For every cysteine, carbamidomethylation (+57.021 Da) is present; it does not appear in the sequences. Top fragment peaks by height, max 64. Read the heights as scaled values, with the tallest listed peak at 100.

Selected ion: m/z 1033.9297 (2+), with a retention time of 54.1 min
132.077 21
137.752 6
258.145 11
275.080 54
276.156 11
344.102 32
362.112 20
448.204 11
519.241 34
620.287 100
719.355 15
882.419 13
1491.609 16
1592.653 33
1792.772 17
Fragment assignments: y2-H2O (258.145); b2 (275.080); y2 (276.156); b3-H2O (344.102); b3 (362.112); y4 (448.204); y5 (519.241); y6 (620.287); y7 (719.355); y8 (882.419); y13 (1491.609); y14 (1592.653); y16 (1792.772)
ID: NCSLTDDSEYYVTAGDEK
Est. probability: 99%
PTMs: only the fixed ones; Share of listed intensity explained: 93%; Protein: Myosin-binding protein C, slow-type (Mybpc1, A0A571BEN1); Peptide ends: one end was not made by the enzyme; Residues the ladder does not order: N1-C2, D6-Y10, G15-D16, E17-K18

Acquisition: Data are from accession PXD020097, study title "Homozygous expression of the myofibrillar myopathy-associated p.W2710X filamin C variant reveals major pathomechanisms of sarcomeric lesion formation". The sample comes from Mus musculus. For digestion, trypsin was used. Acquisition instrument: Q Exactive.